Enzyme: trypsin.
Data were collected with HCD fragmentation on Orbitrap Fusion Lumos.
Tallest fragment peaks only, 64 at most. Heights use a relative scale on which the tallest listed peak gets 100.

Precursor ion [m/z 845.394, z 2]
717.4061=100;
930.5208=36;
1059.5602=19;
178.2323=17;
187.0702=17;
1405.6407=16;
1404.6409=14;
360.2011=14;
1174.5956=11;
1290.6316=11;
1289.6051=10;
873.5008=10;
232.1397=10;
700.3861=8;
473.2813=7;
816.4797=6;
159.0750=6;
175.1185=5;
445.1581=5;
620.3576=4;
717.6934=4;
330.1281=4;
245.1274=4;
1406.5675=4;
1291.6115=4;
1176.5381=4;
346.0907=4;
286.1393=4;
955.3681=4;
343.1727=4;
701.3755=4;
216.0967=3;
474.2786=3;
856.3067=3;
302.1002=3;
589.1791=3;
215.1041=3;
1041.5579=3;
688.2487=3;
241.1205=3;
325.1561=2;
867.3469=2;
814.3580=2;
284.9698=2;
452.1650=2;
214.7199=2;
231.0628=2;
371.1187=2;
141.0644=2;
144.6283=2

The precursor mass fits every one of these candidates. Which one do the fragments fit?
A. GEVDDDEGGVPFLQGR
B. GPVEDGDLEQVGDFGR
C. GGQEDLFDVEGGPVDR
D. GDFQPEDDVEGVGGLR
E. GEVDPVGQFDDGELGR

Final answer: A, GEVDDDEGGVPFLQGR.

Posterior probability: 0.99
Annotation:
175.1185: y1
232.1397: y2
360.2011: y3
473.2813: y4
620.3576: y5
717.4061: y6
816.4797: y7
873.5008: y8
930.5208: y9
1059.5602: y10
1174.5956: y11
1289.6051: y12
1404.6409: y13
187.0702: b2
286.1393: b3
343.1727: y3-NH3
700.3861: y6-NH3
1041.5579: y10-H2O
856.3067: b9-H2O
955.3681: b10-H2O
159.0750: a2
215.1041: int VD
231.0628: int DD
245.1274: int PF
302.1002: int DEG
330.1281: int VDD
346.0907: int DDD
445.1581: int VDDD
1405.6407: y13 iso1